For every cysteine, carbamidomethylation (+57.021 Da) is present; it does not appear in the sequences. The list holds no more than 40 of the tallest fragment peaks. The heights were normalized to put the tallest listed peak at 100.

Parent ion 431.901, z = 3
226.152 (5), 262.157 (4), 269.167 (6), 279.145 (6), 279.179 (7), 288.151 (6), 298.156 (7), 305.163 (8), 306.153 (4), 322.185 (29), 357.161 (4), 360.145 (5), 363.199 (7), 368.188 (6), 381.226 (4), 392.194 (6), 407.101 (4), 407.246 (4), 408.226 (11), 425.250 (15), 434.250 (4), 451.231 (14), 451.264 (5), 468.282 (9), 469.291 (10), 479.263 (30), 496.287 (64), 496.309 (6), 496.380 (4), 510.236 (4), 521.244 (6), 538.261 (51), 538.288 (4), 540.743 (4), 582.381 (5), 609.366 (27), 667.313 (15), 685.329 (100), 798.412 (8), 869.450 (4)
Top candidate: KPAQAIFSEFR
Probability: 0.99
Formula: C60H92N16O16 | Matched intensity: 74% | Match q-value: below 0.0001 | Source protein: 2-oxoglutarate dehydrogenase, mitochondrial (kgd1, O74378) | Protein's organism: Schizosaccharomyces pombe
Peak annotations: b2 at 226.152 | b3-H2O at 279.179 | y2-NH3 at 305.163 | y2 at 322.185 | b4-NH3 at 408.226 | b4 at 425.250 | y3 at 451.231 | b5-NH3 at 479.263 | b5 at 496.287 | y4 at 538.261 | b6 at 609.366 | y5-H2O at 667.313 | y5 at 685.329 | y6 at 798.412 | y7 at 869.450

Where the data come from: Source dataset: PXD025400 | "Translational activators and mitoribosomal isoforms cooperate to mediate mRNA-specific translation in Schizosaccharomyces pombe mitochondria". Species sampled: Schizosaccharomyces pombe 927. Sample conditions: material: mitochondria; extract: anti-cMyc immunoprecipitate. The sample was digested using trypsin. The spectra were recorded on timsTOF Pro.